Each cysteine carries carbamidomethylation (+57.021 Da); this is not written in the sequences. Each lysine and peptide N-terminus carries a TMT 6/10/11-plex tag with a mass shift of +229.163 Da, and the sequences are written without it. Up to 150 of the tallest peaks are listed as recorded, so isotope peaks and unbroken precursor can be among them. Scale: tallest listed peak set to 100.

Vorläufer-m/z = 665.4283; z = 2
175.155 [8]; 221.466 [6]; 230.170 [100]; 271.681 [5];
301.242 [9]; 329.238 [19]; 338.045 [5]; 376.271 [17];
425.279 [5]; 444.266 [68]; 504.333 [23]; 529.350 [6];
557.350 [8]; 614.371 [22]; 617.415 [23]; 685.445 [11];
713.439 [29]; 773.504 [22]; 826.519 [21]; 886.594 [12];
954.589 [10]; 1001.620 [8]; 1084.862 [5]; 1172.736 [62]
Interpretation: VDLGVLQK, 99%
Modified residues: only the fixed ones | Formula: C55[13C]8H110N12[15N]2O16 | Theoretical neutral mass: 1328.8433 Da | Intensity explained: 81% | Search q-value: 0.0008 | From protein: BPI fold-containing family A member 2 (BPIFA2, Q96DR5) | Protein positions: 60-67 | Neutral mass: 1328.842 Da | Residues the ladder does not order: none
Explained peaks: [(230.170, "whole tag"), (301.242, "a1"), (329.238, "b1"), (376.271, "y1"), (444.266, "b2"), (504.333, "y2"), (529.350, "a3"), (557.350, "b3"), (614.371, "b4"), (617.415, "y3"), (685.445, "a5"), (713.439, "b5"), (773.504, "y5"), (826.519, "b6"), (886.594, "y6"), (954.589, "b7"), (1001.620, "y7")]

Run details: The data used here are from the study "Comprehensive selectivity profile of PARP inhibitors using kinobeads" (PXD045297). The sample was sourced from Homo sapiens. Kinobeads competition pull-down with PARP inhibitors (olaparib, talazoparib, niraparib) in a lysate mix of human cell lines and placenta, in a 9-point dose-response with TMT quantification. The aim is to find kinase off-targets of each inhibitor. Experimental condition: material: lysate mix of HEK293, K-562, HepG2 cells and placenta; method: kinobeads pull-down, TMT labelled. Enzyme used for proteolysis: trypsin.